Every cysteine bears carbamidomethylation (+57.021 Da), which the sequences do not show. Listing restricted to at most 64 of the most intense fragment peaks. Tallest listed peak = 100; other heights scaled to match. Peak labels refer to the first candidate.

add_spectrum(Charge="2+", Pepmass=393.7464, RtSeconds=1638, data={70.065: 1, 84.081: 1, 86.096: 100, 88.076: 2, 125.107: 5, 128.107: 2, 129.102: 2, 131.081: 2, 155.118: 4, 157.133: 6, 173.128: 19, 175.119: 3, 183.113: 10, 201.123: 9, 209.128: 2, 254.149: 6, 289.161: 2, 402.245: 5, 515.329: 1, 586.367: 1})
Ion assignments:
175.12 → y1+ +R
289.16 → y2+ +N
402.25 → y3+ +L
515.33 → y4+ +I
586.37 → y5+ +A
201.12 → b2+ +LS
183.11 → b2-H2O+
254.15 → b3-H2O+
173.13 → a2+
86.10 → immonium L/I
Best candidate: LSAILNR
Certainty: high, 99%
Alternatives: n/a
PTMs: none
Formula: C34H63N11O10
Intensity explained: 85%
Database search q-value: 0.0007
Specificity: one end was not made by the enzyme

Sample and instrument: Proteolysis was carried out with trypsin. The experiment used HCD for fragmentation.